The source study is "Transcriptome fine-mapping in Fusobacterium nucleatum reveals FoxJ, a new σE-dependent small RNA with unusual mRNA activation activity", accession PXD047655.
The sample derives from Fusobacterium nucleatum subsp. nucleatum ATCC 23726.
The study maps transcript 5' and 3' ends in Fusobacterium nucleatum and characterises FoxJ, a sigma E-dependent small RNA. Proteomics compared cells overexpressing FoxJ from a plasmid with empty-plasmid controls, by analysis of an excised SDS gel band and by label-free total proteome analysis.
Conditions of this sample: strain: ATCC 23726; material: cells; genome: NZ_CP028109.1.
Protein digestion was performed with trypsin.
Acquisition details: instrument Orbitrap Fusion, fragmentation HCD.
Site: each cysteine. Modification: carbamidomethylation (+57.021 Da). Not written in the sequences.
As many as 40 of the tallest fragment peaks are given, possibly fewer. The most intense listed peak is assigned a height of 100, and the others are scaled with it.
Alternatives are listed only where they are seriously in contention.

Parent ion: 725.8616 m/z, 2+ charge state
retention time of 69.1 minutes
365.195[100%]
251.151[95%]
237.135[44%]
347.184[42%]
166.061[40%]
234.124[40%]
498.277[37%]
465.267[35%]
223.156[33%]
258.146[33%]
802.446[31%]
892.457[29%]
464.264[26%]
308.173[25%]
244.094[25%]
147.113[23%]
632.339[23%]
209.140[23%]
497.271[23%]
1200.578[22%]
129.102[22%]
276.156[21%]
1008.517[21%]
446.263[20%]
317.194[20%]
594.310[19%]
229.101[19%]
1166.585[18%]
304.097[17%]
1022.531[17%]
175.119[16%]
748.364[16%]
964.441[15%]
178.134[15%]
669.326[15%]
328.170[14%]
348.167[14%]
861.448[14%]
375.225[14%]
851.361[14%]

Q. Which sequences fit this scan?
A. LHGAFYNMAAVEK (prob. 99%)

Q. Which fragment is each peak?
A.
ion	m/z
b2	251.151
a2	223.156
y2-H2O	258.146
b3	308.173
y1	147.113
y11	1200.578
y1-H2O	129.102
y2	276.156
y4	446.263
y12++	669.326
y3	375.225